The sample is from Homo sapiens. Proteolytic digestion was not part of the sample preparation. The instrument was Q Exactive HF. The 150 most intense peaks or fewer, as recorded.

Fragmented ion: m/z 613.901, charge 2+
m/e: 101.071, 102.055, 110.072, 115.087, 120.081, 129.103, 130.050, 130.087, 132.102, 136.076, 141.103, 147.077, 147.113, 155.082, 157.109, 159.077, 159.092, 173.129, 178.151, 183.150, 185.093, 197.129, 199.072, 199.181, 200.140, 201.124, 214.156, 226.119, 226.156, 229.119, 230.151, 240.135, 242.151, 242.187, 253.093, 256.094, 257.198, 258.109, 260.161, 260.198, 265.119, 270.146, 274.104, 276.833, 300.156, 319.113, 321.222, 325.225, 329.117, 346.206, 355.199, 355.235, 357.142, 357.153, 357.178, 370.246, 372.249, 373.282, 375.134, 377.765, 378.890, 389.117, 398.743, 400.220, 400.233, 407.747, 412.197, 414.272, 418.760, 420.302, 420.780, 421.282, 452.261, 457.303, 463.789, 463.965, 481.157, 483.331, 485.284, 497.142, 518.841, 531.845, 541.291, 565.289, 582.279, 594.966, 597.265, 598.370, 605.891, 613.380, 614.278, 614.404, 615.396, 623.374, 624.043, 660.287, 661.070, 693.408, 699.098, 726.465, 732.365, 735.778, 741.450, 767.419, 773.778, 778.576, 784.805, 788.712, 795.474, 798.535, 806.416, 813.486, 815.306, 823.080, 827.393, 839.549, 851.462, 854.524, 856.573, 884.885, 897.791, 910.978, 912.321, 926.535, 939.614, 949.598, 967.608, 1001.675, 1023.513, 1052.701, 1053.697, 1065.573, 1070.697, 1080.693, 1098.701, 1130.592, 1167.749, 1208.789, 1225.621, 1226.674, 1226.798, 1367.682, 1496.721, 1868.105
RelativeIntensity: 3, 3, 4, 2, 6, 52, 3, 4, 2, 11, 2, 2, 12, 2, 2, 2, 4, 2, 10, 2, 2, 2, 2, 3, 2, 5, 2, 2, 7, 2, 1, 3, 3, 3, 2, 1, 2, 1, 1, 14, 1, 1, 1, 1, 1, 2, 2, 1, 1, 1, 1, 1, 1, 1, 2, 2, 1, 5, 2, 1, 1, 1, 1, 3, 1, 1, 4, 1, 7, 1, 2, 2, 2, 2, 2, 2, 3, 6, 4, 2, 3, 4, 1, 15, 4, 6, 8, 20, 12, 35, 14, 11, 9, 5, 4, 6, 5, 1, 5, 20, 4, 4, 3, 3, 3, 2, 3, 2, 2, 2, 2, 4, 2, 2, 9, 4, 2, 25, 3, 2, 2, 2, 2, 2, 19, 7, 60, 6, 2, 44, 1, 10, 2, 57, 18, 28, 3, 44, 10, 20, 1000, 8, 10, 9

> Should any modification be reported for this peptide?
The answer is no.

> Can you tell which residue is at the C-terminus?
K, lysine.

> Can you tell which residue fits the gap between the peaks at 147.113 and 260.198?
They sit 113.085 apart, and that matches leucine or isoleucine (L/I) (residue mass 113.084).

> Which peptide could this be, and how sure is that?
RLSQLKQLLK 99%

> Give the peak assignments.
y1 at 147.113, y2 at 260.198, y3 at 373.282, y9 at 1070.697, b4 at 485.284, b5 at 598.370, b6 at 726.465, b7 at 854.524, b8 at 967.608, b9 at 1080.693, y1-18 at 129.103, y1-17 at 130.087, y2-18 at 242.187, y4-18 at 483.331, b7-18^2 at 418.760, b8-18 at 949.598, b9-18^2 at 531.845, a8 at 939.614, a9 at 1052.701, parent at 1226.798, Q immonium at 101.071, a9+i at 1053.697

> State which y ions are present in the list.
y1, y2, y3 and y9.